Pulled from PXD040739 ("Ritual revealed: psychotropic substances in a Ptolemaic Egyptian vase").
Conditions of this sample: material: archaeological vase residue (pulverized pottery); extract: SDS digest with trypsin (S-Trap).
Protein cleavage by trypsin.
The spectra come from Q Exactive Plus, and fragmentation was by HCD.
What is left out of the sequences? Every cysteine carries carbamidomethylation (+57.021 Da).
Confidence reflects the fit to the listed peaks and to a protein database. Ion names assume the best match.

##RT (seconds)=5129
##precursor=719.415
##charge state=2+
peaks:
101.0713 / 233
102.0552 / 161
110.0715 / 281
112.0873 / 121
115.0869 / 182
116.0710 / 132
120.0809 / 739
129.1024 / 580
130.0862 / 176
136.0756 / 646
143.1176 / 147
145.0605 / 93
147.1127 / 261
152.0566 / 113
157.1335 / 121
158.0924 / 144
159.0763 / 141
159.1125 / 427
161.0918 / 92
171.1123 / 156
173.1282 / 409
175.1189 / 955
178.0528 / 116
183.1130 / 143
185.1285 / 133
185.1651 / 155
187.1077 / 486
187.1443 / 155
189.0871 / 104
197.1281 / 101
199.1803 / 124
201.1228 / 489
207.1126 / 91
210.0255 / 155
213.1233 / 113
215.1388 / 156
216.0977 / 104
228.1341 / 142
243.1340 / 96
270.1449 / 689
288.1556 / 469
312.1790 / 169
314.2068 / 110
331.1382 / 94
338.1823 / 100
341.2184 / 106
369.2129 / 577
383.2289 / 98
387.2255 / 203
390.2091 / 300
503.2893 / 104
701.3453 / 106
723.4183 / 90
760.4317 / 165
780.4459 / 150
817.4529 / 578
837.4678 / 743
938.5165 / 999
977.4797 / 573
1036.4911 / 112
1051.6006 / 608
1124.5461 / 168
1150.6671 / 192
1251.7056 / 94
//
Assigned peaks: 175.12: y1 +R, 312.18: y2 +H, 780.45: y7, 837.47: y8 +G, 938.52: y9 +T, 1051.60: y10 +L, 1150.67: y11 +V, 1251.71: y12 +T, 187.11: b2 +SV, 288.16: b3 +T, 387.23: b4 +V, 158.09: y1-NH3, 270.14: b3-H2O, 369.21: b4-H2O, 159.11: a2, 159.08: int. TG, 173.13: int. VT-CO, 183.11: int. VT-H2O, 187.14: int. LT-CO, 197.13: int. LT-H2O, 201.12: int. VT, 215.14: int. LT, 216.10: int. TGG, 228.13: int. NI, 314.21: int. TVL, 341.22: int. NIL, 110.07: H immonium, 112.09: R-NH3 immonium
Assignment: SVTVLTGGANILHR
How sure: 0.99
Monoisotopic mass: 1436.8100 Da
Intensity explained: 56%
Cleavages seen: 8 of 13
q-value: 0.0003
Neutral mass: 1436.815 Da